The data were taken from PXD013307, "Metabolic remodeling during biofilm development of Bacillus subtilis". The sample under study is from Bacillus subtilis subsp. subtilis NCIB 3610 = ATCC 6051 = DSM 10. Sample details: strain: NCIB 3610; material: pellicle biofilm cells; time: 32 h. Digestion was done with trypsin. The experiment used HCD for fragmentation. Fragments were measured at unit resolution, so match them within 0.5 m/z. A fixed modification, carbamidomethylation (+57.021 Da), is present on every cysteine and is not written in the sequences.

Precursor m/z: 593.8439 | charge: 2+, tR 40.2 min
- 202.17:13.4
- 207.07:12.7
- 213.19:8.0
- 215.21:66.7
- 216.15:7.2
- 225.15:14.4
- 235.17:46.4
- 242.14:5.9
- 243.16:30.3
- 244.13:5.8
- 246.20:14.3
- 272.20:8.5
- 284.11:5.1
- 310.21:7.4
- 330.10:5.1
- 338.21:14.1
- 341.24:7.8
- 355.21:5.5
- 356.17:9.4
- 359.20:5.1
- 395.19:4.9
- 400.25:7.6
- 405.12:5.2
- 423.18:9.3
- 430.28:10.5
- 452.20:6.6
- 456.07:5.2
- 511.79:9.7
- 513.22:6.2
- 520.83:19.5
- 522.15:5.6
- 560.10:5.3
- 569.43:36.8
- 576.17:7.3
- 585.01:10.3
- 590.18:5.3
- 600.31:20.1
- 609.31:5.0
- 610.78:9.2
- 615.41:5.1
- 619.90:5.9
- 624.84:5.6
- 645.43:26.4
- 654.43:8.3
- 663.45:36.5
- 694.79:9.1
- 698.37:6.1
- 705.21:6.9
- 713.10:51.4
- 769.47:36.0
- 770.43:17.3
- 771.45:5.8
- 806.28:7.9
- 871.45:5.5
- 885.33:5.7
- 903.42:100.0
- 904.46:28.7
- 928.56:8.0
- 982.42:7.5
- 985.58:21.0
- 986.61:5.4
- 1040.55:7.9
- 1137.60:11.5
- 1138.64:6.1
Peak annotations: y(2)+ +VK = 246.20 | y(3)+ +I = 359.20 | y(4)+ +A = 430.28 | y(6)+ +GL = 600.31 | y(7)+ +L = 713.10 | y(9)+ +TG = 871.45 | y(10)+ +G = 928.56 | y(11)+ +G = 985.58 | b(2)+ +NS = 202.17 | b(12)+ = 1040.55 | y(3)-H2O+ = 341.24 | b(3)-NH3+ = 242.14 | b(5)-NH3+ = 400.25 | precursor-H2O++ = 585.01 | y(11)+ iso1 = 986.61
Rank 1: NSGGTGLGLAIVK
How sure: high, 99%
Close rivals: none found
PTMs: none | Chemical formula: C51H91N15O17 | Calculated monoisotopic mass: 1185.6717 Da | Share of listed intensity explained: 21% | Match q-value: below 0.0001 | Taxon: Bacillus subtilis | Precursor neutral mass: 1185.673 Da | Residues whose order the peaks leave open: N1-S2, T5-G6, G8-L9